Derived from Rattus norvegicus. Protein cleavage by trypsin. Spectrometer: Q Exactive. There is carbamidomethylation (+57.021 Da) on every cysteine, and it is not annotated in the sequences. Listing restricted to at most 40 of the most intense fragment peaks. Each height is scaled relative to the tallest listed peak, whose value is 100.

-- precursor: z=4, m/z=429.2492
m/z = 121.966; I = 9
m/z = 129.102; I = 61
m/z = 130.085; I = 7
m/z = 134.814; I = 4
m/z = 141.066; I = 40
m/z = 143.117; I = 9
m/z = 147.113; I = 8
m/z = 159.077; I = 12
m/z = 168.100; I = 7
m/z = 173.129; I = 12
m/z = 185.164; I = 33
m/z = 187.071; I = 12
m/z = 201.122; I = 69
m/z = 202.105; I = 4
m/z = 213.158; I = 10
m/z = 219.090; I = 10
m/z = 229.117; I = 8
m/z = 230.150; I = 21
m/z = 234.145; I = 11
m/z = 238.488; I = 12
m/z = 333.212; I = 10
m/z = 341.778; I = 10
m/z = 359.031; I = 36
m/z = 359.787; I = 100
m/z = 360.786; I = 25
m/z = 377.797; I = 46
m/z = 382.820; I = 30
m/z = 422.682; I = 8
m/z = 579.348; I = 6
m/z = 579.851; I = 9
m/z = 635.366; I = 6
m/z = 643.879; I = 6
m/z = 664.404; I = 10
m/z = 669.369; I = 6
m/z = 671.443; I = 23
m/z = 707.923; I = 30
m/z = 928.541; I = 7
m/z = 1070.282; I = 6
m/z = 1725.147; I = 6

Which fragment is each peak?
147.113 [y1 +K] | 234.145 [y2 +S] | 333.212 [y3 +V] | 671.443 [y6 +PLK] | 928.541 [y8 +EQ] | 579.348 [y10²⁺ +TK] | 664.404 [y12²⁺ +GI] | 707.923 [y13²⁺ +S] | 187.071 [b2 +AD] | 129.102 [y1-H2O] | 130.085 [y1-NH3] | 159.077 [a2]

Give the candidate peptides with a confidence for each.
ADLSGITKEQPLKVSK (99%)

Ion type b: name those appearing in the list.
b2.